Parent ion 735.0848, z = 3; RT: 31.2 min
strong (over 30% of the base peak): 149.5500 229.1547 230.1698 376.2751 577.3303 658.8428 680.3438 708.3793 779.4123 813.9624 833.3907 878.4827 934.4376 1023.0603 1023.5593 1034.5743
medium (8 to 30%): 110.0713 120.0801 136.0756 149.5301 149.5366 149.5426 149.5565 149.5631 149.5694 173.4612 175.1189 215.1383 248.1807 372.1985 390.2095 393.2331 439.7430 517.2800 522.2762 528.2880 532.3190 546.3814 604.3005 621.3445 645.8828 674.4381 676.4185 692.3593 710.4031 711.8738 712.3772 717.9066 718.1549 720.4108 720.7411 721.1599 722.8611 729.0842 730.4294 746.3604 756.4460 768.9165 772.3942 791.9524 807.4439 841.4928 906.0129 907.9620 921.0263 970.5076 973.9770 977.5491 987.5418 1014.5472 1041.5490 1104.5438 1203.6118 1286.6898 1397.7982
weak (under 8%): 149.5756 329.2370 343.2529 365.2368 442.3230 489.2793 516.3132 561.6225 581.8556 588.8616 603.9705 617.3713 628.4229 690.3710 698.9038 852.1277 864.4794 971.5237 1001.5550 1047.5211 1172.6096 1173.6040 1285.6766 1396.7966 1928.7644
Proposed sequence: (+229.16)-YEVSVYALK(+229.16)DTLTSR
Estimated confidence: very strong
Runners-up: none
Modifications: a TMT 6/10/11-plex tag on the N-terminus and a TMT 6/10/11-plex tag on K9
Backbone bonds with an ion: 12 of 14
Protein match: Fibronectin (FN1, P02751)
Taxon: Homo sapiens
Observed mass: 2202.233 Da
Annotation: cleaved tag at 230.1698, y(5) at 577.3303, b(10)^2+ at 813.9624, b(4) at 708.3793, y(1) at 175.1189, precursor-H2O^3+ at 729.0842, y(14)^2+ at 906.0129, b(5) at 807.4439, imm. Y at 136.0756, y(13)^2+ at 841.4928, b(2) at 522.2762, b(1) at 393.2331, b(6) at 970.5076, b(12)^2+ at 921.0263, y(12)^2+ at 791.9524, b(3) at 621.3445, b(7) at 1041.5490, y(6) at 692.3593, b(9)^2+ at 756.4460, y(10) iso1 at 1397.7982, a(1) at 365.2368, y(9)^2+ at 617.3713, y(8)^2+ at 581.8556, y(10)^2+ at 698.9038, b(4)-H2O at 690.3710, b(11)^2+ at 864.4794, y(10) at 1396.7966

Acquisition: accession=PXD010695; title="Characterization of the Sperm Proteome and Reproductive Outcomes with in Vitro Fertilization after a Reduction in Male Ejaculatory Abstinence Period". The sample under study is from Homo sapiens. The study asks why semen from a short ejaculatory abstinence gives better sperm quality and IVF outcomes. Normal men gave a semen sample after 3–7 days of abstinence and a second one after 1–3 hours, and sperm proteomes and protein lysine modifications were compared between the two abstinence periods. The sample: material: sperm from semen; clinical group: normal. Enzyme: trypsin. Recorded with HCD fragmentation (instrument: Orbitrap Fusion).